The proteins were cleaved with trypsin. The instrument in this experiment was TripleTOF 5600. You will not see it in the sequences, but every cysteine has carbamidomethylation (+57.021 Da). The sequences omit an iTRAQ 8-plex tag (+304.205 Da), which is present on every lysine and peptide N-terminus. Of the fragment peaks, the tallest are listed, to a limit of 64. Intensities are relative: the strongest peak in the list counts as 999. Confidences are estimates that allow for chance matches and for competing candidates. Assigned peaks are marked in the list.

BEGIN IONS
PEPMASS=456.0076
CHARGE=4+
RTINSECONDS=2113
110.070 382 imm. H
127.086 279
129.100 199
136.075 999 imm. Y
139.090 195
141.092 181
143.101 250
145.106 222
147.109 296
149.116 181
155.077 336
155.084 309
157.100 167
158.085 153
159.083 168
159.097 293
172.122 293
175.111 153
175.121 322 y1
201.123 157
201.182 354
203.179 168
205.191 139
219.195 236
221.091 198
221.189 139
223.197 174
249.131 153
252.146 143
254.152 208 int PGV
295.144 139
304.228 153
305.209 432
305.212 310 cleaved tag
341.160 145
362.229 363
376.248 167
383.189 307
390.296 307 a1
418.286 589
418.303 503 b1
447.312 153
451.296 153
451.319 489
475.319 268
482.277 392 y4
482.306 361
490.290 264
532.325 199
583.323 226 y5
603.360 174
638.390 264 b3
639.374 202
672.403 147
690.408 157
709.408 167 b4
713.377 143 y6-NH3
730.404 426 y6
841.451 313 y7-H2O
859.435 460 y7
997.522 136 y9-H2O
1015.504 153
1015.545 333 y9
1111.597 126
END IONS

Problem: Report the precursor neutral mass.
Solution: In daltons, 1820.001, from (m/z − 1.00728) × 4.

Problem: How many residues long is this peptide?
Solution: A total of 14 residues.

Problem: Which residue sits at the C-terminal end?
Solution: Arginine, written R.

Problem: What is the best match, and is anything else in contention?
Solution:
1. IYGAPGVEFTGLHR (prob. 99%)

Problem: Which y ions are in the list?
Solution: y1, y4, y5, y6, y7 and y9.

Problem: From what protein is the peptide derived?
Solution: Lethal giant larvae homologue 2 domain-containing protein (LLGL1, A0ABI8AGG3), residues 154 to 167.

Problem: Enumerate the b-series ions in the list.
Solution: b1, b3 and b4.